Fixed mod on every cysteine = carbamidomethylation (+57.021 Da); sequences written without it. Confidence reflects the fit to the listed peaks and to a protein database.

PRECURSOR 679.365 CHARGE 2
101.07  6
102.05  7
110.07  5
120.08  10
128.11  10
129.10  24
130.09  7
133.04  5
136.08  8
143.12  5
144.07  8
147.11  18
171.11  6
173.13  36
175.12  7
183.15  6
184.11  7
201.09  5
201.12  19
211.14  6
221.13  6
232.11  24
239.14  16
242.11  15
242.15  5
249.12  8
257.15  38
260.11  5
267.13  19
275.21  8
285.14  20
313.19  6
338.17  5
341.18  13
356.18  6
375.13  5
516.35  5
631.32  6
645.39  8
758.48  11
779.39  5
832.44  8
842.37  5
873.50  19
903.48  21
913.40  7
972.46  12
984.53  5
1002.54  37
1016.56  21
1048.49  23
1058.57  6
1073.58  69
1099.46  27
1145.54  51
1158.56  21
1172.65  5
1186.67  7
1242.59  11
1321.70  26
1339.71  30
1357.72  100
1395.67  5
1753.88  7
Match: [+42.0106]-ELAEDIEQLKK
Estimated probability: 0.70
Runners-up: anything else, 0.30
Neutral mass: 1356.715 Da
Fragment assignments: 101.07: imm(Q) | 102.05: imm(E) | 129.10: y1-H2O | 130.09: y1-NH3 | 144.07: a1 | 147.11: y1 | 257.15: a2 | 267.13: b2-H2O | 275.21: y2 | 285.14: b2 | 338.17: b3-H2O | 356.18: b3 | 516.35: y4 | 645.39: y5 | 758.48: y6 | 873.50: y7 | 984.53: y8-H2O | 1002.54: y8 | 1073.58: y9 | 1186.67: y10 | 1357.72: p

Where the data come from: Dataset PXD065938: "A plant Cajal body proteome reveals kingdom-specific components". Source species: Nicotiana benthamiana. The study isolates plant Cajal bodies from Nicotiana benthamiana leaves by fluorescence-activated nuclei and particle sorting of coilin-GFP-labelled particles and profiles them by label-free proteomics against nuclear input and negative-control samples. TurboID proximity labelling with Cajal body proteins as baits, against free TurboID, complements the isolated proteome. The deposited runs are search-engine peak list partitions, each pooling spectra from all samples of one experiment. The sample was digested using trypsin. Note that fragments of known charge are reported as if singly charged.